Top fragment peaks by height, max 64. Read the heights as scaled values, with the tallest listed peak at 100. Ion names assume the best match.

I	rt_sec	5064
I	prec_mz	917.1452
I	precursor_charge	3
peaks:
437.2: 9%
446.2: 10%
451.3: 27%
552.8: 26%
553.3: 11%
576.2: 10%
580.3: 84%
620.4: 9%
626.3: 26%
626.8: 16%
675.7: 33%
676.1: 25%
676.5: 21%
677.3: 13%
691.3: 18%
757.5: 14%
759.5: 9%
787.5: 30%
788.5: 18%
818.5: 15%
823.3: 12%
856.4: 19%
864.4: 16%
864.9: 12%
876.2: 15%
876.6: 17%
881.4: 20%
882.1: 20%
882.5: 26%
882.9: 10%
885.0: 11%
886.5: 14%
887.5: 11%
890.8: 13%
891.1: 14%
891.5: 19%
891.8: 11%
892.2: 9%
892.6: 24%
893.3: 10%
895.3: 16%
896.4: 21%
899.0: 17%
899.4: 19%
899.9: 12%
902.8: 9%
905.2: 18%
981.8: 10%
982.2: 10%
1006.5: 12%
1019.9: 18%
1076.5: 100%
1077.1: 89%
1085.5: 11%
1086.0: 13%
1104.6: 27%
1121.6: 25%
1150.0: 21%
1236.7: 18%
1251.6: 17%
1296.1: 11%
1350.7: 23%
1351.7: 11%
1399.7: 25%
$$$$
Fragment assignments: y1 (451.3), y2 (580.3), y5 (891.5), y6 (1006.5), y7 (1121.6), y8 (1236.7), y9 (1399.7), y11^2 (823.3), y12^2 (905.2), y14^2 (982.2), b5 (787.5), b8 (1104.6), b9 (1251.6), b9^2 (626.3), b10 (1350.7), b10^2 (675.7), b11^2 (757.5), b17^2 (1085.5), b18^2 (1150.0), b17-18^2 (1076.5), a5 (759.5), b5 M+1 (788.5), b10 M+1 (1351.7)
Peptide call: [TMTpro]-IASPNPGYFVYDDDPTIEK[TMTpro] (almost certain, 99%)
Modifications: a TMTpro tag on the N-terminus and a TMTpro tag on K19; Molecular formula: C114[13C]14H191N23[15N]4O39; Calculated monoisotopic mass: 2748.4144 Da; Share of listed intensity explained: 46%; Backbone bonds with an ion: 11 of 18; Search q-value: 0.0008; Observed mass: 2748.414 Da; Order not fixed by the main ion series: I1-N5, P6-G7, P15-I17

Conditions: The biological material was derived from Streptomyces formicae. Sample details: material: whole-cell biomass; medium: SFM agar; time: 5 days growth. The protease used was trypsin. The fragmentation method was CID, and the measurements were made on Orbitrap Eclipse. Expect fragment mass errors of up to 0.5 m/z.